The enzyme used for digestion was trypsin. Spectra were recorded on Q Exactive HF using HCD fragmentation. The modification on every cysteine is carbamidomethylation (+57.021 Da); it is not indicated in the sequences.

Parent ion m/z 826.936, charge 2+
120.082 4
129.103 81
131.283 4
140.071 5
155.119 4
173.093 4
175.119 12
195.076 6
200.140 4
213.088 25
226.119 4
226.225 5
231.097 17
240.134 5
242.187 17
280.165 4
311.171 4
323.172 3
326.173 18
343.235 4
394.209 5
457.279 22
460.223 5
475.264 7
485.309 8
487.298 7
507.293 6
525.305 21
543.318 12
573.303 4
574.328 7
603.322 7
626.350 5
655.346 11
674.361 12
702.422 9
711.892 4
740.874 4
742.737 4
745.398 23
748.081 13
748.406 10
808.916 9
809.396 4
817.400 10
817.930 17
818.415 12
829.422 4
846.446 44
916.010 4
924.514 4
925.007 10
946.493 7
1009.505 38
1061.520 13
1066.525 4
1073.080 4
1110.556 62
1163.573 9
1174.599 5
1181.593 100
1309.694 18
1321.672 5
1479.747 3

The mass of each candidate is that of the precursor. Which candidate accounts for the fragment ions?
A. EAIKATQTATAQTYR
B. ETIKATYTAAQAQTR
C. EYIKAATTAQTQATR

Final answer: B, ETIKATYTAAQAQTR.

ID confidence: 0.99
Fragment assignments: y1+ (175.119) | y4+ (475.264) | y5+ (603.322) | y6+ (674.361) | y7+ (745.398) | y8+ (846.446) | y9+ (1009.505) | y10+ (1110.556) | y11+ (1181.593) | y12+ (1309.694) | y12++ (655.346) | y13++ (711.892) | b2+ (231.097) | b5+ (543.318) | y8-NH3+ (829.422) | y11-H2O+ (1163.573) | b2-H2O+ (213.088) | b3-H2O+ (326.173) | b5-H2O+ (525.305) | b6-H2O+ (626.350) | p-H2O++ (817.930) | p-NH3++ (818.415) | internal-AT (173.093) | internal-KA (200.140) | internal-IK (242.187) | internal-TIK (343.235)